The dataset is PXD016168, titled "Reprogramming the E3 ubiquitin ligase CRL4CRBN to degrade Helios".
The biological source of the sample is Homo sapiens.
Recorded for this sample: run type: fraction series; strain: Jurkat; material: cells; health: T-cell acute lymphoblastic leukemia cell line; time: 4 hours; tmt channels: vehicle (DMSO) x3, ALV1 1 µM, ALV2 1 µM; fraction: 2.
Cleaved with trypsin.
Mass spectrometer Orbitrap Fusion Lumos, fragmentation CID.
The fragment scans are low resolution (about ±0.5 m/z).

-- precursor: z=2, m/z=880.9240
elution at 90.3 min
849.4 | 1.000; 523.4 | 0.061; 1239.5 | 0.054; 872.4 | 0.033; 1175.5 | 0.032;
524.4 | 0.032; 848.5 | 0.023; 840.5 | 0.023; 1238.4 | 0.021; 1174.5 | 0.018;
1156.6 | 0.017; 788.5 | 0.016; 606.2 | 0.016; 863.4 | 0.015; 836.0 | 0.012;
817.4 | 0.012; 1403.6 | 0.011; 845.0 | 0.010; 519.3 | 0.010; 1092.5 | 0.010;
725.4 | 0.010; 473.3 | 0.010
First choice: [TMT6plex]-EC[Carbamidomethyl]SPWM[Oxidation]SDFK[TMT6plex]
Confidence in the match: 90%
PTMs: a TMT 6/10/11-plex tag on the N-terminus, carbamidomethylation on C2, oxidation on M6 and a TMT 6/10/11-plex tag on K10; Molecular formula: C72[13C]8H119N15[15N]2O23S2; Error: +1.1 ppm; Intensity explained: 8%; Backbone bonds with an ion: 4 of 9; Order taken from the database: E1-C2, P4-M6, S7-D8, F9-K10
Fragment ions: 523.4 = y2+; 725.4 = y4+; 519.3 = b2+; 606.2 = b3+; 1238.4 = b8+